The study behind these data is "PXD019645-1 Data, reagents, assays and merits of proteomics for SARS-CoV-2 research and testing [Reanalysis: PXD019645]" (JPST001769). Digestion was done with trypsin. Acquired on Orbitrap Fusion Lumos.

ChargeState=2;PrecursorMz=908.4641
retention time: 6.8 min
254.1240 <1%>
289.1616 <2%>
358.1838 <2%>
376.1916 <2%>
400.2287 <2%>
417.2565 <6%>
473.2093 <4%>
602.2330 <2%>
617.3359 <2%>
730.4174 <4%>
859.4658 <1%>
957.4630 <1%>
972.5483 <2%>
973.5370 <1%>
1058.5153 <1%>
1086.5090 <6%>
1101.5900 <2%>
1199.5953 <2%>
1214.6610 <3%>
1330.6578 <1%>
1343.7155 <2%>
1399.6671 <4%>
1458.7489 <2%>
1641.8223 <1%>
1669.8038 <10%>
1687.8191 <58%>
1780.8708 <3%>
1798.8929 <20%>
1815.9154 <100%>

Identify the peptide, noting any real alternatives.
SNRDELELELAENRK (prob. 0.99)

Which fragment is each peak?
precursor at 1815.92, b14 at 1669.80, b9 at 1086.51, y3 at 417.26, b4 at 473.21, b12 at 1399.67, y6 at 730.42, y10 at 1214.66, y9 at 1101.59, y11 at 1343.72, b10 at 1199.60, y8 at 972.55, y3-NH3 at 400.23, b3 at 358.18, y12 at 1458.75, y5 at 617.34, a9 at 1058.52, a14 at 1641.82, y7 at 859.47, b8 at 957.46

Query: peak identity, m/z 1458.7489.
The peak at m/z 1458.7489 belongs to y12, i.e. the last 12 residues (DELELELAENRK), charge 1+.

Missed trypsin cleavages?
Cleavage did not occur after R3 and R14; the total is 2.

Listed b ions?
b3, b4, b8, b9, b10, b12 and b14.